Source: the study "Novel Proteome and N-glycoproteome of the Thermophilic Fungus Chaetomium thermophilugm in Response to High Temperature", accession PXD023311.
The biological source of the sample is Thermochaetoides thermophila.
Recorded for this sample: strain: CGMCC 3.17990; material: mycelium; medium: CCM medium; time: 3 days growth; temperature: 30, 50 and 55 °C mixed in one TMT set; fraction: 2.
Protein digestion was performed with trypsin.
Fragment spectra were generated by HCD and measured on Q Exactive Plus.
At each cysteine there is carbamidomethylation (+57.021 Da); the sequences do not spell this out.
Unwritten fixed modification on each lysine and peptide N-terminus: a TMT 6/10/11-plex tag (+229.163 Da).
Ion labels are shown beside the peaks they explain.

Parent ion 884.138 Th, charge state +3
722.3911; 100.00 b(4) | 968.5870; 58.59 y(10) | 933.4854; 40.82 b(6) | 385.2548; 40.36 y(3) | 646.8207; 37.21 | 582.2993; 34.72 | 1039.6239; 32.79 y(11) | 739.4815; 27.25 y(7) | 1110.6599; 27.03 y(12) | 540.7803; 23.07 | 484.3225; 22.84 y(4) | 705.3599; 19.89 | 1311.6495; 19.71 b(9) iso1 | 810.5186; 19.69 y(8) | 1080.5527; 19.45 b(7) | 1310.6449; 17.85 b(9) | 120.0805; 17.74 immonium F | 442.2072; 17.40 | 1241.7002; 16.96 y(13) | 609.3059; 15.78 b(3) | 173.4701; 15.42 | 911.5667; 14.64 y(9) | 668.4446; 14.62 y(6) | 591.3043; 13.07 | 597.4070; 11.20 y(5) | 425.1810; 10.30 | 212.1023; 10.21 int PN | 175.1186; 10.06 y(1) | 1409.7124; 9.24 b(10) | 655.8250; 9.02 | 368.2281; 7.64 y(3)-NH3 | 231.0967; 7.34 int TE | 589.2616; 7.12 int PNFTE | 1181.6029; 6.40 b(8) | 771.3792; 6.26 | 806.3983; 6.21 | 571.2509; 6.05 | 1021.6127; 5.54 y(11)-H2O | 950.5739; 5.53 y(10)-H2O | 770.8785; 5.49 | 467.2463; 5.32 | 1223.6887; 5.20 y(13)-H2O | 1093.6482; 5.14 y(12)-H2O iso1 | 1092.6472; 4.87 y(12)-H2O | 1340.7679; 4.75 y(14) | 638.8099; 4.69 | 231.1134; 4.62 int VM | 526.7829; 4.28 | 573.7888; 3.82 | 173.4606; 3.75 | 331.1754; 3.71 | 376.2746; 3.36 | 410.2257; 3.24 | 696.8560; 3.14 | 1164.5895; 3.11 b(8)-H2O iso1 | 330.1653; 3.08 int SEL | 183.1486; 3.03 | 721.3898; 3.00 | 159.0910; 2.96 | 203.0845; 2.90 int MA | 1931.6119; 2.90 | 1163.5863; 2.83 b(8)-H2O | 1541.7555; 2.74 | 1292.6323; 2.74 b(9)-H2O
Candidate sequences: {"YSELPNFTEVMAAGTAAALVPIR": 0.99}
Modifications: only the fixed ones | Formula: C117[13C]4H193N28[15N]O35S | Species: Chaetomium thermophilum | Observed mass: 2649.392 Da | Residues the ladder does not order: Y1-E3, P5-N6, P21-I22